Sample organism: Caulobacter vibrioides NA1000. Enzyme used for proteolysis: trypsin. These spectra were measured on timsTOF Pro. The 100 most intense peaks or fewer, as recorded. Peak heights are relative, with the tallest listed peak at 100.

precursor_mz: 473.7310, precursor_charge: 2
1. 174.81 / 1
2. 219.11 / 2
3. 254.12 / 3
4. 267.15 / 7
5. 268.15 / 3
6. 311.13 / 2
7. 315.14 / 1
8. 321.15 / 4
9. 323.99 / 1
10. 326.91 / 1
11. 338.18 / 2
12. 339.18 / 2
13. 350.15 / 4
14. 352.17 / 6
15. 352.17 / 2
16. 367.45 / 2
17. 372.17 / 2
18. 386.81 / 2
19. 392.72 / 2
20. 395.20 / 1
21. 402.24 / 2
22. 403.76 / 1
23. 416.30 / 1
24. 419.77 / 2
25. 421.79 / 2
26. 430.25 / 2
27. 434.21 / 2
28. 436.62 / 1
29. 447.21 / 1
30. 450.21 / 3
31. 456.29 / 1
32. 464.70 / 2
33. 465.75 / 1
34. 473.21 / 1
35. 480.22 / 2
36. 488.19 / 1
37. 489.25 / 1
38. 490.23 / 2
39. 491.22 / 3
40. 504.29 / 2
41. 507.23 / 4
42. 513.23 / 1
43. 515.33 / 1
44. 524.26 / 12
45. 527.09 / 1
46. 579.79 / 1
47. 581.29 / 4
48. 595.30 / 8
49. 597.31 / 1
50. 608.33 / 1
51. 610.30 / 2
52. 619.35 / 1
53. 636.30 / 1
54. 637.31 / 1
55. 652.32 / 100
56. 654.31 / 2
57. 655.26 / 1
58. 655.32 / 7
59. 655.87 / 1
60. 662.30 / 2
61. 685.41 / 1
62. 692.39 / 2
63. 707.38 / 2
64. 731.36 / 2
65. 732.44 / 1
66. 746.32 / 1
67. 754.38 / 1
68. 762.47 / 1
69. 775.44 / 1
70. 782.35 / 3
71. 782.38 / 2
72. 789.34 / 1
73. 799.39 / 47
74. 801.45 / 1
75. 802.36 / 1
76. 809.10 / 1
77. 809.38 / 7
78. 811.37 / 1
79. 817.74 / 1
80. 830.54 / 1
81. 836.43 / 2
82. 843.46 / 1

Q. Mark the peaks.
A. 338.18 = y2 | 524.26 = y3 | 595.30 = y4 | 652.32 = y5 | 799.39 = y6 | 352.17 = b3 | 321.15 = y2-NH3 | 507.23 = y3-NH3 | 782.35 = y6-NH3 | 267.15 = a2 | 315.14 = internal GAW | 350.15 = internal WY

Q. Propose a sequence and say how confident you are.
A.
#1 FFGAWYR, 99%

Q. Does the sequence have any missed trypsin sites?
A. Zero missed sites.